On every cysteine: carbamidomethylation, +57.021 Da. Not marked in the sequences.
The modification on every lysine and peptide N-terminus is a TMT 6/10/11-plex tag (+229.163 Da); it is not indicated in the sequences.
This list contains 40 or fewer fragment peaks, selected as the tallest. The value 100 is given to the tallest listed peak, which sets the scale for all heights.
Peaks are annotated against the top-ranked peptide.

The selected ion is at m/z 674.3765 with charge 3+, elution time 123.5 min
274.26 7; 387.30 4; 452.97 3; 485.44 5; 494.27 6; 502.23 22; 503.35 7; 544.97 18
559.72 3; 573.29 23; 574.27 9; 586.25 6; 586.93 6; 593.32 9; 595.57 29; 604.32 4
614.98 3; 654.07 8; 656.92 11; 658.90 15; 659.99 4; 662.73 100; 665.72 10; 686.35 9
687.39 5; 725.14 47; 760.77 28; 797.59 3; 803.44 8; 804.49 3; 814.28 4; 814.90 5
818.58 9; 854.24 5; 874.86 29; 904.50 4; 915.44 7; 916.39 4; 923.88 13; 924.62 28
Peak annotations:
274.26: y2
387.30: y3
502.23: y4
573.29: y5
686.35: y6
593.32: b3
803.44: b5
904.50: b6
604.32: b9^2+
725.14: b11^2+
760.77: b12^2+
874.86: b14^2+
923.88: b15^2+
544.97: b8-H2O^2+
595.57: b9-H2O^2+
494.27: a2
503.35: y4 isotope
574.27: y5 isotope
687.39: y6 isotope
804.49: b5 isotope
Interpretation: EYAPITTTTQLADIVR, 99%
Chemical formula: C87[13C]4H150N21[15N]O29
Monoisotopic mass: 2020.1044 Da
Mass error: +1.6 ppm
Share of listed intensity explained: 54%
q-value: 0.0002
Species: Paratrimastix pyriformis
Order not fixed by the main ion series: E1-A3, P4-I5

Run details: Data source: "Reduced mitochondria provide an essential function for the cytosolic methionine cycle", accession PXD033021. Sample species: Paratrimastix pyriformis. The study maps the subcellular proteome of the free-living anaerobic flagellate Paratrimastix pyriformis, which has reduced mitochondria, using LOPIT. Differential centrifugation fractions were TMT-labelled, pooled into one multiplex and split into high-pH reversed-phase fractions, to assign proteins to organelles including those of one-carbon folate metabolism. Experimental condition: material: cells; tmt channels: differential centrifugation subcellular fractions (LOPIT). The digesting enzyme was trypsin. Acquired on Orbitrap Fusion with CID. Expect fragment mass errors of up to 0.5 m/z.